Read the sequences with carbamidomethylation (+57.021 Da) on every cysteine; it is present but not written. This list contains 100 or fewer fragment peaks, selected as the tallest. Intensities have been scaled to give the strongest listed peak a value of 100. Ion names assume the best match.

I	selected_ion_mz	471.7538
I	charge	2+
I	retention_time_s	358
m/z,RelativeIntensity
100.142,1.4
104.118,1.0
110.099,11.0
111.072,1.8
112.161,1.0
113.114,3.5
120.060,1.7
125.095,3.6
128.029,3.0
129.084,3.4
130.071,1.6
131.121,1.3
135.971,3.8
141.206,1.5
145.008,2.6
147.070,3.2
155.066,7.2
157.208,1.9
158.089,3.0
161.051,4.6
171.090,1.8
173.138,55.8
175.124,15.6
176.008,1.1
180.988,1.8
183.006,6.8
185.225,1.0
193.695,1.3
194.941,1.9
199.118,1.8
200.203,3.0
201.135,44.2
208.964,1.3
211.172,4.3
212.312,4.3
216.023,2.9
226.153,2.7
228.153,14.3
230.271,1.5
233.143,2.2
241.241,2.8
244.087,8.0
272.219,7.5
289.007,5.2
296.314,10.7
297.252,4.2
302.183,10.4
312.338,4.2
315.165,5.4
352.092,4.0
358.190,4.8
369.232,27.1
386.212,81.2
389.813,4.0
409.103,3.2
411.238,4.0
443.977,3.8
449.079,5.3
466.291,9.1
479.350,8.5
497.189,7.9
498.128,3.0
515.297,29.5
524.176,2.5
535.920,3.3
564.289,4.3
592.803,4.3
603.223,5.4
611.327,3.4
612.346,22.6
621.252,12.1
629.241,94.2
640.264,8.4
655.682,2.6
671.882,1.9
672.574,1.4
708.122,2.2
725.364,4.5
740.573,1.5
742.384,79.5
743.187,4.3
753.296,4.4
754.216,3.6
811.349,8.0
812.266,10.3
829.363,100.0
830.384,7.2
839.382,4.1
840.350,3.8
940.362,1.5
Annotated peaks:
175.12,y1
386.21,y3
315.17,y5^2
742.38,y6
158.09,y1-NH3
725.36,y6-NH3
411.24,b4-NH3
Potential peptides:
  LSLNEPNR	98%
PTMs: none; Molecular formula: C39H67N13O14; Calculated mass: 941.4930 Da; Cleavages seen: 4 of 7; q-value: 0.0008; Residues whose order the peaks leave open: L1-S2, N4-E5, P6-N7

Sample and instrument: Enzyme: trypsin. The experiment used Orbitrap Fusion Lumos as its mass spectrometer.